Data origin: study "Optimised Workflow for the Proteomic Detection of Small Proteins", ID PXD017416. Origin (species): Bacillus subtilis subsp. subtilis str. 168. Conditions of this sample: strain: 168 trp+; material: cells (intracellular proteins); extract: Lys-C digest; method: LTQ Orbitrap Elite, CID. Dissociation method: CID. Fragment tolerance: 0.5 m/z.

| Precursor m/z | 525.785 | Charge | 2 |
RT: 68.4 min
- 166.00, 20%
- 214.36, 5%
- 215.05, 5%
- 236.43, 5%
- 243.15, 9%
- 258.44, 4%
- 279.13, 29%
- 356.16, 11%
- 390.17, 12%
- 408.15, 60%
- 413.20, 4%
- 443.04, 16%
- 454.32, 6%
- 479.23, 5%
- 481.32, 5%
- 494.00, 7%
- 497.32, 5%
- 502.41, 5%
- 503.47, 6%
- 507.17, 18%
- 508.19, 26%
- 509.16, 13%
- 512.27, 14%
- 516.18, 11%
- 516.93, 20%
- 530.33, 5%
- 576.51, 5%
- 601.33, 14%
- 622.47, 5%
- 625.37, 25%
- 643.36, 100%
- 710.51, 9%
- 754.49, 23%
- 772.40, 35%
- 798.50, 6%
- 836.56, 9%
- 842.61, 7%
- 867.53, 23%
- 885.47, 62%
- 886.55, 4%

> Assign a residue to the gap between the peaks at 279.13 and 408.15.
The residue mass of glutamate (E) is 129.04, which matches the gap of 129.02.

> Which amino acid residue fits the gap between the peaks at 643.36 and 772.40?
The gap amounts to 129.04; the matching residue is glutamate (E) at residue mass 129.04.

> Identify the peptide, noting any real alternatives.
TITDVIELF
Est. probability: 90%
Competing matches: -

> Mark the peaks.
y1 166.00
y2 279.13
y3 408.15
y7 836.56
b2 215.05
b5 530.33
b6 643.36
b7 772.40
b8 885.47
y3-H2O 390.17
b4-H2O 413.20
b5-H2O 512.27
b6-H2O 625.37
b8-H2O 867.53
p-H2O++ 516.93
b8 isotope 886.55

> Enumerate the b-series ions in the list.
b2, b5, b6, b7 and b8.